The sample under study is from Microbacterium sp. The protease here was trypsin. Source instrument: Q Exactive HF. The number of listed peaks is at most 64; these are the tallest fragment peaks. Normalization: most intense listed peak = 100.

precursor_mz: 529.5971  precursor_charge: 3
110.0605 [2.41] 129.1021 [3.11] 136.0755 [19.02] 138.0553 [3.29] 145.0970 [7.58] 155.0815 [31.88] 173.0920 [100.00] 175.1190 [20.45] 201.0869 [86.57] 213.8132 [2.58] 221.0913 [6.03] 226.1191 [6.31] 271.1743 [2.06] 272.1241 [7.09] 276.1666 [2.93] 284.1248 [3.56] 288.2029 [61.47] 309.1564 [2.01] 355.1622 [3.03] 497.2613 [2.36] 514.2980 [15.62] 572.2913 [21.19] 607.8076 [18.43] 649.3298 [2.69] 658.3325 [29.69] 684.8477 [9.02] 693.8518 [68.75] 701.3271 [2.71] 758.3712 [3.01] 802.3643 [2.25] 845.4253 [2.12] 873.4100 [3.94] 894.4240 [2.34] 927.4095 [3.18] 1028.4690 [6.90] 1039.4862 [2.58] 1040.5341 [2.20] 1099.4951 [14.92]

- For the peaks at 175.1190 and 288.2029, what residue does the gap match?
  Taking the difference yields 113.0839, in agreement with leucine or isoleucine (L/I), residue mass 113.0841.

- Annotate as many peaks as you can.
  m/z 173.0920: a2
m/z 175.1190: y1
m/z 201.0869: b2
m/z 271.1743: y2-NH3
m/z 272.1241: b3
m/z 288.2029: y2
m/z 355.1622: b4-H2O
m/z 514.2980: y4
m/z 572.2913: y10++
m/z 607.8076: y11++
m/z 649.3298: y12-H2O++
m/z 658.3325: y12++
m/z 684.8477: y13-H2O++
m/z 693.8518: y13++
m/z 758.3712: y14++
m/z 927.4095: b10-NH3

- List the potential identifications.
  AEATASGAEREPEIR
Chance of being right: 99%

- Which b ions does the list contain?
  b2 and b3.